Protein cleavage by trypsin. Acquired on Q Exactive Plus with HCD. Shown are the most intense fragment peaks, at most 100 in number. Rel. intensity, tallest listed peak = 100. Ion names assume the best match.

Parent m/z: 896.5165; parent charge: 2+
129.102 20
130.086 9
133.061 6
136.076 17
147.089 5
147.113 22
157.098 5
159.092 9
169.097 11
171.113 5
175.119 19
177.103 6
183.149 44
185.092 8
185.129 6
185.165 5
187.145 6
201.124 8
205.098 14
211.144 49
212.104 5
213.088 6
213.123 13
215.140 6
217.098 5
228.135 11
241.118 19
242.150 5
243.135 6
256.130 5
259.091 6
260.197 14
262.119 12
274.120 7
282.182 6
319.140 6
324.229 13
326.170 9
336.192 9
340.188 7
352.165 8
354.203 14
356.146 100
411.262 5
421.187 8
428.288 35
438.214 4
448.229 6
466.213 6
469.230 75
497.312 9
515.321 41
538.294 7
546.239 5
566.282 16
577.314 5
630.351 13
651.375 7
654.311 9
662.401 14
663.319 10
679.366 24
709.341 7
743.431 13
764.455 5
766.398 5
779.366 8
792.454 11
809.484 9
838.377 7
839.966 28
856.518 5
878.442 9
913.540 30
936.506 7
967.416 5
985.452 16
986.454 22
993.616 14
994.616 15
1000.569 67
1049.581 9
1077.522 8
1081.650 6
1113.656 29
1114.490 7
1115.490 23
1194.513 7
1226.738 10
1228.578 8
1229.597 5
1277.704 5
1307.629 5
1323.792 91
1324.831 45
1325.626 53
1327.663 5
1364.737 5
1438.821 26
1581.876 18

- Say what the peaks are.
  internal-PE(me)D 356.15, y13 1323.79, b4 469.23, y10 1000.57, b2 211.14, a2 183.15, y5 515.32, y4 428.29, y9 913.54, y11 1113.66, y16 2+ 839.97, y14 1438.82, b6 679.37, y1 147.11, y1-H2O 129.10, internal-PE(me) 241.12, y15 1581.88, b5 566.28, b3 354.20, y13 2+ 662.40, y2 260.20, y7 743.43, internal-PLL 324.23, internal-PE(me)-CO 213.12, y6 630.35, b7 792.45, internal-PA 169.10, y12 1226.74, b3-H2O 336.19, y1-NH3 130.09, internal-DPL 326.17, b10 1049.58, y5-H2O 497.31, internal-LS 201.12, internal-SP 185.09, a6 651.38, b9 936.51, internal-E(me)D 259.09, internal-DP 213.09, internal-PAL 282.18, internal-AL 185.13, b13 1364.74, a7 764.46, internal-SP-CO 157.10, internal-GL 171.11, y4-NH3 411.26, b12 1277.70, y8 856.52, internal-SPA 256.13

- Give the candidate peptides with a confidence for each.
    LPE(me)DPLLSGLLDSPALK, good, 90%

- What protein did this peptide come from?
  Fatty acid synthase (FASN, P49327), residues 1209 to 1225.

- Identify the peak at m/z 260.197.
  m/z 260.197 is due to y2, that is, the last 2 residues (LK), charge 1+.

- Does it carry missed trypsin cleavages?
  None present.